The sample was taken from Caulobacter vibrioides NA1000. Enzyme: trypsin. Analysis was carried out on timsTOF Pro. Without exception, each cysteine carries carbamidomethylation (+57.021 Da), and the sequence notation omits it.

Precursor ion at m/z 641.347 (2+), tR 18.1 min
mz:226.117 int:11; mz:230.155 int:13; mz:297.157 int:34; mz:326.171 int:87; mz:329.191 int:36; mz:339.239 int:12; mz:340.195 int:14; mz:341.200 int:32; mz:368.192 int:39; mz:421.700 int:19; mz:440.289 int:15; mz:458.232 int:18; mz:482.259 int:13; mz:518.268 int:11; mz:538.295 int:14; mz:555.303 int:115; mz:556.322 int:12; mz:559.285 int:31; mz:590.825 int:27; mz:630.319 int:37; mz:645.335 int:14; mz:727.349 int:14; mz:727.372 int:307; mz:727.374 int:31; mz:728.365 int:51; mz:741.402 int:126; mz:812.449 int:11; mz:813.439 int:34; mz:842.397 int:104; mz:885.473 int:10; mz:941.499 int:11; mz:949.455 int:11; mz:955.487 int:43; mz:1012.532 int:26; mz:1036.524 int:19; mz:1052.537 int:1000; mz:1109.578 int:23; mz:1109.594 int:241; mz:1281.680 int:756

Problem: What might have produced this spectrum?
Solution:
1. TKPLDPATEPGR 0.99

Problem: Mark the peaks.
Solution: 326.17 [int(PLD)]; 329.19 [y3]; 339.24 [int(KPL)]; 421.70 [y8^2]; 440.29 [b4]; 458.23 [y4]; 518.27 [y10-NH3^2]; 538.30 [b5-NH3]; 555.30 [b5]; 559.29 [y5]; 590.83 [y11^2]; 630.32 [y6]; 727.37 [y7]; 842.40 [y8]; 955.49 [y9]; 1052.54 [y10]; 1281.68 [parent]

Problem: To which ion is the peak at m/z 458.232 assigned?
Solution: Peak at m/z 458.232, assigned y4: the last 4 residues (EPGR), charge 1+.

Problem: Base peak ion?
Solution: The signal at m/z 1052.537 is annotated y10: the last 10 residues (PLDPATEPGR), charge 1+.

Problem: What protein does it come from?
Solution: Methane oxygenase, PmoA family (CCNA_01600, A0A0H3C711), residues 53 to 64.